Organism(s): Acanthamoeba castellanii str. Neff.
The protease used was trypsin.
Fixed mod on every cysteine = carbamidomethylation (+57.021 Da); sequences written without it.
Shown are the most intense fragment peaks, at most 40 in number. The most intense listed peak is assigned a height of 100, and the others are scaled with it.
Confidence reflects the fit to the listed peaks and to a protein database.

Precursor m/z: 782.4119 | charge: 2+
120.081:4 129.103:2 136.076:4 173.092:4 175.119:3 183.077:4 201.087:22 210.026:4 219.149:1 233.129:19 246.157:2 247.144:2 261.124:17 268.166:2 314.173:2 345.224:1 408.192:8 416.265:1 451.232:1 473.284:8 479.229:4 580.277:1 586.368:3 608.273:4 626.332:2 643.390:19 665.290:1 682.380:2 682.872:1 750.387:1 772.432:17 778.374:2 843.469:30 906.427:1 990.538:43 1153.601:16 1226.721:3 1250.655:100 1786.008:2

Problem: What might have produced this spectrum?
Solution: EAIPYFAEGLGAVAR
Probability: 0.99

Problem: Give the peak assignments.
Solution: 120.081 F immonium, 136.076 Y immonium, 173.092 a2, 175.119 y1, 183.077 b2-H2O, 201.087 b2, 233.129 int(PY-CO), 246.157 y2, 261.124 int(PY), 314.173 b3, 345.224 y3, 408.192 int(PYF), 416.265 y4, 473.284 y5, 479.229 int(PYFA), 586.368 y6, 608.273 int(PYFAE), 643.390 y7, 665.290 int(PYFAEG), 682.380 y13 2+, 772.432 y8, 843.469 y9, 990.538 y10, 1153.601 y11, 1250.655 y12